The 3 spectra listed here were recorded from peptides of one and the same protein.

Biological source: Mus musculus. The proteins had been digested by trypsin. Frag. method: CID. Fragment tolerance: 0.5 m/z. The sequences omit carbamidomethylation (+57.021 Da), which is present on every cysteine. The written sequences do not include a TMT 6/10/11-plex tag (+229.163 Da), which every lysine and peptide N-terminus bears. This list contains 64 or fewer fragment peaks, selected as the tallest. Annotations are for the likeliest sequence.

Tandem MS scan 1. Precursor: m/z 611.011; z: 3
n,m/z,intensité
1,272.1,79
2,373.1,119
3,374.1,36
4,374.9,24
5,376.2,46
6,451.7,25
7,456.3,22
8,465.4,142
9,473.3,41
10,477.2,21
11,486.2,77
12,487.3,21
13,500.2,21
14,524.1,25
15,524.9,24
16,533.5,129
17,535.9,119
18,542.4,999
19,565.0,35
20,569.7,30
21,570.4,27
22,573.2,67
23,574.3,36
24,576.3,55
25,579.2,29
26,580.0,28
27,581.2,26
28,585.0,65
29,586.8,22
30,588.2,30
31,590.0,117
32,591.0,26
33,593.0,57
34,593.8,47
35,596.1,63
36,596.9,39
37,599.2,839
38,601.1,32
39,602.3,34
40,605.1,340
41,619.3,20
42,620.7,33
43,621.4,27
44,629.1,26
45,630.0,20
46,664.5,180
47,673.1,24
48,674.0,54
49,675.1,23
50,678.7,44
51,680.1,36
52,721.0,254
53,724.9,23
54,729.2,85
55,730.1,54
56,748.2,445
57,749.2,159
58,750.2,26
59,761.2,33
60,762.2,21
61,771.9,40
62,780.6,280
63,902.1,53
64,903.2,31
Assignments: 272.1 y2; 373.1 y3; 374.1 y3 isotope; 465.4 y9(2+); 486.2 y4; 487.3 y4 isotope; 533.5 y11-H2O(2+) or y11-NH3(2+); 535.9 b8(2+); 542.4 y11(2+); 573.2 y5; 605.1 p-H2O(3+); 619.3 b3; 664.5 b11-H2O(2+); 721.0 b12-H2O(2+); 748.2 b4; 749.2 b4 isotope; 761.2 y7; 762.2 y7 isotope; 780.6 b13(2+)
Best candidate: IYLEPGPASTSLTPR - 99%

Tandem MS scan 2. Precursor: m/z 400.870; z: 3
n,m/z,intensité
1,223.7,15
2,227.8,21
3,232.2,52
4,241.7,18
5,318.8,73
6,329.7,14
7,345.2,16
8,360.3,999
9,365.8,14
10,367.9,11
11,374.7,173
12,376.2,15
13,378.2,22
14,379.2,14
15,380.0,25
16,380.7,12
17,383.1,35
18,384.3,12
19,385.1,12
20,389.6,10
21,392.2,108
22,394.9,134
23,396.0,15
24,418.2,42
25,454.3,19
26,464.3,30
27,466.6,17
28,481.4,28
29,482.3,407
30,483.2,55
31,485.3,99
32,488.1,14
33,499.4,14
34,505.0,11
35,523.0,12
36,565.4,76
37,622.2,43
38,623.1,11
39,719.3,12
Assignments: 232.2 y2; 318.8 b4(2+); 360.3 y7(2+); 392.2 b5(2+); 394.9 p-H2O(3+); 418.2 y4; 464.3 b2-H2O; 482.3 b2; 483.2 b2 isotope; 485.3 b7(2+); 565.4 y5; 622.2 y6; 623.1 y6 isotope
Best candidate: DHPGFGEGR - 99%

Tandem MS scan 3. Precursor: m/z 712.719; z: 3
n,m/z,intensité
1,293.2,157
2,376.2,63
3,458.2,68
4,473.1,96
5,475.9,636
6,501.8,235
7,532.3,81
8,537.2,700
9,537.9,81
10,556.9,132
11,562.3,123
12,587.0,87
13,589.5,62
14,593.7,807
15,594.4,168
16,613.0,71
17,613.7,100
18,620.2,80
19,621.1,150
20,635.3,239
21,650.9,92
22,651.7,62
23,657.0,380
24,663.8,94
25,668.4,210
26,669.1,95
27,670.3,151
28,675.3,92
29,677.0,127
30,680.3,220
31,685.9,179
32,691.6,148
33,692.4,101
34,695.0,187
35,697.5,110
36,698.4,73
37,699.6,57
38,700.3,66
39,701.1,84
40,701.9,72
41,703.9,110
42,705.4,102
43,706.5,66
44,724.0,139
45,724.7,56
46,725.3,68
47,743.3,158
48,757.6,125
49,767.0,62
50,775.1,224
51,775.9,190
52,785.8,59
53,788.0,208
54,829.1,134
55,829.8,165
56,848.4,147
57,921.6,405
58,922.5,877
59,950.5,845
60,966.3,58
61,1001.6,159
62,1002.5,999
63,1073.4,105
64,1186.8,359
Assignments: 376.2 y1; 475.9 y6(2+); 501.8 b8(2+); 532.3 y7(2+); 537.2 b9(2+); 562.3 y3; 589.5 b3; 593.7 b10(2+); 697.5 b12-H2O(2+); 725.3 y4; 788.0 b13(2+); 950.5 y6; 1002.5 b8; 1073.4 b9; 1186.8 b10
Best candidate: VMEDAGLGALPQYGEK - 99%

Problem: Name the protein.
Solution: B-cell lymphoma/leukemia 11B (Bcl11b, Q99PV8).

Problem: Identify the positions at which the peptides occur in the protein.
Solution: IYLEPGPASTSLTPR (248-262), DHPGFGEGR (301-309), VMEDAGLGALPQYGEK (594-609).

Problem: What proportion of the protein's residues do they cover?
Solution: 40 of the 884 residues, or 5%.